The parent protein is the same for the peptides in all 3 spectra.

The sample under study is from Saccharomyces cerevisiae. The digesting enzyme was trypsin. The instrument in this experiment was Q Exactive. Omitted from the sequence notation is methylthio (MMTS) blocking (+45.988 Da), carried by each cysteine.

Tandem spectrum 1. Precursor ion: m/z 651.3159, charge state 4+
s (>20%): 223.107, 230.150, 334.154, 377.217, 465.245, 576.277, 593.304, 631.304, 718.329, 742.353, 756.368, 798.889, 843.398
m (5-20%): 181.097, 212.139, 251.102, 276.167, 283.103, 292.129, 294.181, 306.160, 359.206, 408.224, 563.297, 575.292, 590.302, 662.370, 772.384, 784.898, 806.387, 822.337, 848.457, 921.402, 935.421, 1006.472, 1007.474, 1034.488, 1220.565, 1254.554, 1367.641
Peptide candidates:
#1 TKFWVESEGPHANLYSYQGNFK (confidence 99%)
Labelled peaks: y2 at 294.18 | y3 at 408.22 | y4 at 465.25 | y5 at 593.30 | y6 at 756.37 | y7 at 843.40 | b2 at 230.15 | b3 at 377.22 | b4 at 563.30 | b5 at 662.37 | b8 at 1007.47 | b13++ at 742.35 | b14++ at 798.89 | y5-NH3 at 576.28 | b2-H2O at 212.14 | b3-H2O at 359.21 | internal YS-CO at 223.11 | internal YS at 251.10 | internal YQ at 292.13 | internal FW-CO at 306.16 | internal FW at 334.15

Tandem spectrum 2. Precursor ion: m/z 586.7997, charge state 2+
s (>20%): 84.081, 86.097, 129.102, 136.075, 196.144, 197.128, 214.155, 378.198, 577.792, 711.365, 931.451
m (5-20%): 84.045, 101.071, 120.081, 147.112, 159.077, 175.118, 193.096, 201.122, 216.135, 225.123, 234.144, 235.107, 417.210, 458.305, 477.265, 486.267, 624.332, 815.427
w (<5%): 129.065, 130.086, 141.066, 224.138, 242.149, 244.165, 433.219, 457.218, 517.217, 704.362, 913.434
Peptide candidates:
#1 QLGYSFVGSSK (confidence 99%)
Labelled peaks: y1 at 147.11 | y2 at 234.14 | y4 at 378.20 | y5 at 477.27 | y6 at 624.33 | y7 at 711.37 | y9 at 931.45 | b2 at 242.15 | y1-H2O at 129.10 | y1-NH3 at 130.09 | y2-H2O at 216.14 | y9-H2O at 913.43 | y9-H2O++ at 457.22 | b2-H2O at 224.14 | b2-NH3 at 225.12 | a1 at 101.07 | a2 at 214.16 | parent-H2O++ at 577.79 | internal SF at 235.11 | imm. Q-NH3 at 84.05 | imm. K-NH3 at 84.08 | imm. L/I at 86.10 | imm. F at 120.08 | imm. Y at 136.08

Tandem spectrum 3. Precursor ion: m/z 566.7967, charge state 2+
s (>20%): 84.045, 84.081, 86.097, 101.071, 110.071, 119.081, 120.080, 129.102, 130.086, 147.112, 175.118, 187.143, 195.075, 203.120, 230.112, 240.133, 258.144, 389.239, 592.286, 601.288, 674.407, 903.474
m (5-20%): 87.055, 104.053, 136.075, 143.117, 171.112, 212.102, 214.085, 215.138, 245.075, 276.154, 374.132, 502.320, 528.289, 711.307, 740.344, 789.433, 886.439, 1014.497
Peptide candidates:
#1 TQNDATLLEK (confidence 99%)
Labelled peaks: y1 at 147.11 | y2 at 276.15 | y3 at 389.24 | y4 at 502.32 | y6 at 674.41 | y7 at 789.43 | y8 at 903.47 | b2 at 230.11 | y1-H2O at 129.10 | y1-NH3 at 130.09 | y2-H2O at 258.14 | y8-NH3 at 886.44 | y9-NH3 at 1014.50 | b2-H2O at 212.10 | imm. E-H2O at 84.05 | imm. K-NH3 at 84.08 | imm. L/I at 86.10 | imm. N at 87.06 | imm. Q at 101.07

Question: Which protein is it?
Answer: Phospholipid-transporting ATPase DNF2 (DNF2, Q12675).